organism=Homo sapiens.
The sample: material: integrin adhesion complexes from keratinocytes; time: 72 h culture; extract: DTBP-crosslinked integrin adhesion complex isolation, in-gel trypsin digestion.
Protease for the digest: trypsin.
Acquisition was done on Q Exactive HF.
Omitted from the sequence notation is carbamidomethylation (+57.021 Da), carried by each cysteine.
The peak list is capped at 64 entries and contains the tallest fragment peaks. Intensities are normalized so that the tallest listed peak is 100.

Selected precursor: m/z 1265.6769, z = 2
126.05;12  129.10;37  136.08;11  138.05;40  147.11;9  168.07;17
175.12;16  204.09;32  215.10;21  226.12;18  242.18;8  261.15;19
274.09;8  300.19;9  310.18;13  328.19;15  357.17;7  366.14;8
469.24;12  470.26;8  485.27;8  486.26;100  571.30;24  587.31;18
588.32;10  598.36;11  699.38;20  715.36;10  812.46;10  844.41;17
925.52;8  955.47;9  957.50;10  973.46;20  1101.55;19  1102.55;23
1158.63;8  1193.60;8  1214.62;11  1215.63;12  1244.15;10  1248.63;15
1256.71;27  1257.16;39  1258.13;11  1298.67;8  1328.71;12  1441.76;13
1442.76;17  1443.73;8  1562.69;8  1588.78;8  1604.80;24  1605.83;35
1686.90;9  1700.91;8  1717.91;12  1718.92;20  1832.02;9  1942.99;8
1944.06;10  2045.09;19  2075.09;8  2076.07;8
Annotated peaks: y_1 at 147.11; y_2 at 261.15; y_4 at 486.26; y_5 at 587.31; y_6 at 715.36; y_7 at 844.41; y_8 at 973.46; y_9 at 1101.55; y_10 at 1214.62; y_12 at 1441.76; y_13 at 1604.80; y_14 at 1717.91; b_16 at 1944.06; b_17 at 2045.09; y_1-H2O at 129.10; y_4-NH3 at 469.24; y_14-NH3 at 1700.91; p-NH3 2+ at 1257.16; internal-DQL at 357.17; internal-DQLI at 470.26; internal-LKDQ at 485.27; imm. Y at 136.08; y_9 iso1 at 1102.55; y_10 iso1 at 1215.63; y_12 iso1 at 1442.76; y_14 iso1 at 1718.92
Putative peptide: [+43.0058]-ATLKDQLIYNLLKEEQTPQNK (75%) or none of these (25%)
Neutral mass: 2529.339 Da